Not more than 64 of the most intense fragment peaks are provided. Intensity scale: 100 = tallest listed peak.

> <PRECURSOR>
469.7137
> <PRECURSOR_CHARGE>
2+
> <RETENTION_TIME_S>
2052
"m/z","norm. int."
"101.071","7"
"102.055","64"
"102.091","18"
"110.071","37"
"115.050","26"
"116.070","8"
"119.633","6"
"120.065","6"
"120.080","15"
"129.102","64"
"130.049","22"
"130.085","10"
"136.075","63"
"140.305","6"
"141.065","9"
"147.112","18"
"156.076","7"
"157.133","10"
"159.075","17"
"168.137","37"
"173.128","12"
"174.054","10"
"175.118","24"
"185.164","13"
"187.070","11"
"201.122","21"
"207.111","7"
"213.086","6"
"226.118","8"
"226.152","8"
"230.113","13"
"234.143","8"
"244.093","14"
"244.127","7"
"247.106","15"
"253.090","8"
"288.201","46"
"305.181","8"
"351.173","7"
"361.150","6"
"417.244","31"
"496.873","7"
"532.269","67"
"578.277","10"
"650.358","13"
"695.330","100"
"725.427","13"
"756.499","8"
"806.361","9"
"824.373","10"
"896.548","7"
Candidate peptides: {"GGEYDEIR": 0.99}
Modifications: none
Chemical formula: C39H59N11O16
Theoretical neutral mass: 937.4141 Da
Matched intensity: 50%
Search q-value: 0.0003
Protein: D-lyxose ketol-isomerase (GXM18_00375, A0ABX6J5R5)
Position in protein: 39-46
Organism: Blautia producta
Fragment annotation: 175.118 y1; 288.201 y2; 417.244 y3; 532.269 y4; 695.330 y5; 824.373 y6; 115.050 b2; 244.093 b3; 806.361 y6-H2O; 159.075 int GE-CO; 187.070 int GE; 102.055 imm(E); 136.075 imm(Y)

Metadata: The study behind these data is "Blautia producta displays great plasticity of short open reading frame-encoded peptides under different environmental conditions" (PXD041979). Organism(s): Blautia producta ATCC 27340 = DSM 2950. These conditions combined YCFA or BHI medium, different pH values and supplements (yeast extract, short-chain fatty acids or LPS). Full proteomes and low-molecular-weight fractions (after acidic or basic depletion of large proteins) were analysed by bottom-up proteomics, and two conditions were also analysed by top-down proteomics. Sample conditions: strain: DSM 2950; genome: CP039126; material: cells; time: exponential phase; medium: YCFA; extract: low-molecular-weight fraction, basic depletion (ACN/TEAB). Enzyme: trypsin. Frag. method: HCD.